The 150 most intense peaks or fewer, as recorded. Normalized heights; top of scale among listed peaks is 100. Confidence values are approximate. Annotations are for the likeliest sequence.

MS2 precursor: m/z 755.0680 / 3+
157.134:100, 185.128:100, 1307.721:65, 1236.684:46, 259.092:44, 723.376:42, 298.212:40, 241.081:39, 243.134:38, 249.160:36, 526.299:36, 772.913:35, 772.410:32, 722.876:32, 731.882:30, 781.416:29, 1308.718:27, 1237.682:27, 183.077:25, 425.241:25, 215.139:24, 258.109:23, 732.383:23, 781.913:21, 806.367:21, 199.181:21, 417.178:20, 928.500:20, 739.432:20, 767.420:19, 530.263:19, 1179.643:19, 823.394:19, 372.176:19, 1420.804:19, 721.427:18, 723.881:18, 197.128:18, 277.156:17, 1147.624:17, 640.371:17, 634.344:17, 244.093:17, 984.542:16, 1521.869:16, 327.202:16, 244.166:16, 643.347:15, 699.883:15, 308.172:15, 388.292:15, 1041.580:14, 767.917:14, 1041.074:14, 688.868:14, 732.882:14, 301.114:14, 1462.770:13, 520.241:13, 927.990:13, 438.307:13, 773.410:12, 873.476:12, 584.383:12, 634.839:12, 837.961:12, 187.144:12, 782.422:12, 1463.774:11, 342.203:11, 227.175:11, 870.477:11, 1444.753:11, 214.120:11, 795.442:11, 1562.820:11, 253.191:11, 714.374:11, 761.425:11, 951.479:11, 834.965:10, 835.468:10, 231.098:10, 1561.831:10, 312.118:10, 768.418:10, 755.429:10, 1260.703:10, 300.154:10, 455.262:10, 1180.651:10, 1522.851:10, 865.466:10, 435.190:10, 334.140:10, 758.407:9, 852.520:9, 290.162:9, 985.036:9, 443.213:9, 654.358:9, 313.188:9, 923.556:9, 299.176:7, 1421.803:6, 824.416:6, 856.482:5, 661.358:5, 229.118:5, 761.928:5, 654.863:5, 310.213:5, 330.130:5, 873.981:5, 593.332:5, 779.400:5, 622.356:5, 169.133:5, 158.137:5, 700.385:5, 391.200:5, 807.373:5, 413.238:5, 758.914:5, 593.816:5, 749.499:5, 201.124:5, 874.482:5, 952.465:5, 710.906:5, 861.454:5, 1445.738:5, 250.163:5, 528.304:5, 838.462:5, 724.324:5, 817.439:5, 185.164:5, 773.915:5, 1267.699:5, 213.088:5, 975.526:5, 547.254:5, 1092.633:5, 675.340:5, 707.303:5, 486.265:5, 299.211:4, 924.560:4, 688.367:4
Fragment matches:
  249.160 a2
  250.163 a2 iso1
  258.109 y3-H2O
  277.156 b2
  298.212 LAL internal
  301.114 NEG internal
  310.213 PVI internal
  312.118 EEA-H2O internal
  330.130 EEA internal
  334.140 EGF internal
  372.176 LEE internal
  391.200 b3
  425.241 PVID internal
  438.307 KPVI internal
  443.213 ALEE internal
  520.241 b4
  688.367 b12²⁺
  707.303 b6-NH3
  722.876 b13-H2O²⁺
  723.376 b13-NH3²⁺
  723.881 b13-NH3²⁺ iso1
  724.324 b6
  731.882 b13²⁺
  732.383 b13²⁺ iso1
  732.882 b13²⁺ iso2
  761.425 y15-H2O²⁺
  761.928 y15-H2O²⁺ iso1
  772.410 b14-H2O²⁺
  772.913 b14-NH3²⁺
  773.410 b14-NH3²⁺ iso1
  773.915 b14-NH3²⁺ iso2
  781.416 b14²⁺
  781.913 b14²⁺ iso1
  806.367 b7-NH3
  807.373 b7-NH3 iso1
  823.394 b7
  834.965 y16-H2O²⁺
  835.468 y16-H2O²⁺ iso1
  837.961 b15²⁺
  838.462 b15²⁺ iso1
  873.476 b16²⁺
  873.981 b16²⁺ iso1
  874.482 b16²⁺ iso2
  927.990 y18-H2O²⁺
  928.500 y18-NH3²⁺
  951.479 b8
  1147.624 b10
  1260.703 b11
  1444.753 b13-H2O
  1445.738 b13-NH3
  1462.770 b13
  1463.774 b13 iso1
  1521.869 y15-H2O
  1522.851 y15-NH3
  1561.831 b14
Possible sequences:
  LYNEGFVKPVIDSVLALEEAG - 99%
Theoretical neutral mass: 2262.1784 Da; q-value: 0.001; Protein's organism: Nematostella vectensis; Precursor neutral mass: 2262.182 Da; Cleavage: one end was not made by the enzyme; Residues whose order the peaks leave open: L1-Y2, G5-F6, P9-V10, L17-G21

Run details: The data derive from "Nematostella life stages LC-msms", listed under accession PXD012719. The sample was sourced from Nematostella vectensis. Proteolytic enzyme: trypsin. Tandem mass spectra were obtained on Q Exactive by means of HCD fragmentation.